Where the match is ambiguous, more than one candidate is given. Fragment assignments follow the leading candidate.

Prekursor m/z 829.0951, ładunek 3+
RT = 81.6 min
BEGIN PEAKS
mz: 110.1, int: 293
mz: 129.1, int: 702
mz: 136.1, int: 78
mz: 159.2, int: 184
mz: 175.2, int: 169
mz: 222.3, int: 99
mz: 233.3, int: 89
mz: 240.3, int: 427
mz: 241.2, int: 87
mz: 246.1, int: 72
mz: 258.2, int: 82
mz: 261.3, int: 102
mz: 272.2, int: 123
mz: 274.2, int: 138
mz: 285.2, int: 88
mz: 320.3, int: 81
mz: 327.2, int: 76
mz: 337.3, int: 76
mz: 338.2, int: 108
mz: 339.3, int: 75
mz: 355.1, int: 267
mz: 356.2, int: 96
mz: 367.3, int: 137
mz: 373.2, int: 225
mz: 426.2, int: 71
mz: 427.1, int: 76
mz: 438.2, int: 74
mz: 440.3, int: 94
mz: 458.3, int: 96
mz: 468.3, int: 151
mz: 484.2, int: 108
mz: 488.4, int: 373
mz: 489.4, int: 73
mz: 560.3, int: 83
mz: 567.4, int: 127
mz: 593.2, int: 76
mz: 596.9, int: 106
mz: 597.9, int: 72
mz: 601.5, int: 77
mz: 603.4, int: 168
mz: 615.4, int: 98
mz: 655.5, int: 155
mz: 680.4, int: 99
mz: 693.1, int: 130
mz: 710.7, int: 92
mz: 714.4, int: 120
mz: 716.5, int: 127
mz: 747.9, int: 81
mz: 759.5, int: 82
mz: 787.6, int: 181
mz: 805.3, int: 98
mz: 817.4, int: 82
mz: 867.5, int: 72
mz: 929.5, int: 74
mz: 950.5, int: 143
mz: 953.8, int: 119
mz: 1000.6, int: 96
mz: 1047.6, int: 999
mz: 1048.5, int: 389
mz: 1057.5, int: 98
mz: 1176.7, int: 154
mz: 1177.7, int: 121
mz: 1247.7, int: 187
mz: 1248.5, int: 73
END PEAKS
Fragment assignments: imm. H at 110.1, imm. Y at 136.1, imm. W at 159.2, y_1 at 175.2, b_2-H2O at 240.3, b_2 at 258.2, y_2 at 274.2, b_3-H2O at 355.1, b_3 at 373.2, a_4 at 458.3, b_4-H2O at 468.3, y_4 at 488.4, y_4 iso1 at 489.4, y_5 at 603.4, y_11-H2O++ at 615.4, b_11++ at 655.5, y_12++ at 693.1, y_6 at 716.5, b_6 or b_13-H2O++ at 759.5, y_7 at 787.6, y_8 at 950.5, y_17++ at 1000.6, y_9 at 1047.6, y_9 iso1 at 1048.5, y_18++ at 1057.5, y_10 at 1176.7, y_10 iso1 at 1177.7, y_11 at 1247.7, y_11 iso1 at 1248.5
Best candidate: EKDLSWITQHAEPYAIDITVR (confidence 99%)
Modifications: none
Elemental formula: C112H173N29O35
Matched intensity: 60%
Bond coverage: 14 of 20
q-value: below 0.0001
Precursor neutral mass: 2484.263 Da

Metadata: Species of origin: Salmonella phage SPN3US. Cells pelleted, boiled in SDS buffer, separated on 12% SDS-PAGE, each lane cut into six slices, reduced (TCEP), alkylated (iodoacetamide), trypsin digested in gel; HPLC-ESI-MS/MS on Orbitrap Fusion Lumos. Recorded for this sample: material: cells; medium: M9CA medium with glucose. The peptides come from proteins digested with trypsin. The mass spectrometer used for acquisition was Orbitrap Fusion Lumos. Low-resolution MS/MS; allow 0.5 m/z on fragment masses.